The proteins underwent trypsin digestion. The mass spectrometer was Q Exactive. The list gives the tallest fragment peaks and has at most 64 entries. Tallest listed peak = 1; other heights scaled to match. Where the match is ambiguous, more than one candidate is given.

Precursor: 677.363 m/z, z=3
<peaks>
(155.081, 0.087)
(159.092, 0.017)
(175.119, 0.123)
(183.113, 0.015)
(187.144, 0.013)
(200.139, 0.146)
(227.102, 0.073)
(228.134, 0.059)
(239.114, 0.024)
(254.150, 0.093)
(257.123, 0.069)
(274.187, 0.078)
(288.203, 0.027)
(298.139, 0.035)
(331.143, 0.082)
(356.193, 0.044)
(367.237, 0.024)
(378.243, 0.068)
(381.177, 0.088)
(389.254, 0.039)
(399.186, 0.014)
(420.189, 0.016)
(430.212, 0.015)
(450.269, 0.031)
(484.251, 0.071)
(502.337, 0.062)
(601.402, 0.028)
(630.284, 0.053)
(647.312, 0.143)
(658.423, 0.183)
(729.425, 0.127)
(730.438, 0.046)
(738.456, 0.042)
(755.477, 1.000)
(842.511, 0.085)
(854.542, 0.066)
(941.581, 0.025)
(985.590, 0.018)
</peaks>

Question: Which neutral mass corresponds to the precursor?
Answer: 2029.067 Da, where the mass equals 3 times (m/z − 1.00728).

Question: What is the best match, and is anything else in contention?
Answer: NIQQYPEATMVPGVLTIR
Match probability: 99%

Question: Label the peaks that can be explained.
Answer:
m/z 155.08: internal PG
m/z 175.12: y1
m/z 200.14: a2
m/z 227.10: internal PE
m/z 228.13: b2
m/z 254.15: internal VPG
m/z 257.12: internal QQ
m/z 288.20: y2
m/z 298.14: internal PEA
m/z 356.19: b3
m/z 367.24: internal PGVL
m/z 378.24: y7++
m/z 389.25: y3
m/z 399.19: internal PEAT
m/z 420.19: internal QQY
m/z 484.25: b4
m/z 502.34: y4
m/z 601.40: y5
m/z 630.28: b5-NH3
m/z 647.31: b5
m/z 658.42: y6
m/z 738.46: y7-NH3
m/z 755.48: y7
m/z 854.54: y8
m/z 985.59: y9

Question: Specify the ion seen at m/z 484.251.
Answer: m/z 484.251 is assigned as b4, that is, the first 4 residues (NIQQ), charge 1+.